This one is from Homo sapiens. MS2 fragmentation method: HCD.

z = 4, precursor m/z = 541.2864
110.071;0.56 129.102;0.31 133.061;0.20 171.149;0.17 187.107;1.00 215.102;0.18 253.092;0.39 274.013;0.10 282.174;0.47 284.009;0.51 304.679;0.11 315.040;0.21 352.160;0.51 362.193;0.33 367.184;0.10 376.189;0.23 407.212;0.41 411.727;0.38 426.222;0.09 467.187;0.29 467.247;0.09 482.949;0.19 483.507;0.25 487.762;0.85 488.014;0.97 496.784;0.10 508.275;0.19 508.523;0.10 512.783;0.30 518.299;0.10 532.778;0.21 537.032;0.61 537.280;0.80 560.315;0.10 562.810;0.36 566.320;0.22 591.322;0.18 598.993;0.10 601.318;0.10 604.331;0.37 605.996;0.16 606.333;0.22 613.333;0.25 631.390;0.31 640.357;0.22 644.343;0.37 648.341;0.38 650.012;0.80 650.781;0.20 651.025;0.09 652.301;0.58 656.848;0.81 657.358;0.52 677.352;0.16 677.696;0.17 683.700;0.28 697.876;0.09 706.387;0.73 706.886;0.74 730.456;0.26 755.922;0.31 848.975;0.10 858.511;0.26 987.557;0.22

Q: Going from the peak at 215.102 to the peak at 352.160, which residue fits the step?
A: The observed gap, 137.058, agrees with the residue mass of histidine (H), 137.059.

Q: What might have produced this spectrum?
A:
#1 DVHDGKVVSTHEQVLRTKN, probability 99%

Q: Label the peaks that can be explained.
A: 187.107 -> a2; 488.014 -> y17⁴⁺+i; 487.762 -> y17⁴⁺; 656.848 -> y11²⁺; 650.012 -> y17³⁺; 537.280 -> prec-NH3⁴⁺+i; 706.886 -> y12²⁺+i; 706.387 -> y12²⁺; 537.032 -> prec-NH3⁴⁺; 652.301 -> b6; 110.071 -> imm(H); 352.160 -> b3; 253.092 -> internal HD; 648.341 -> y11-NH3²⁺; 604.331 -> y16³⁺; 562.810 -> y9²⁺; 631.390 -> y5; 755.922 -> y13²⁺; 467.187 -> b4; 858.511 -> y7; 730.456 -> y6; 613.333 -> y10²⁺; 376.189 -> b7²⁺; 987.557 -> y8; 133.061 -> y1; 215.102 -> b2; 677.352 -> b18³⁺; 518.299 -> y4; 367.184 -> b7-H2O²⁺; 697.876 -> y12-NH3²⁺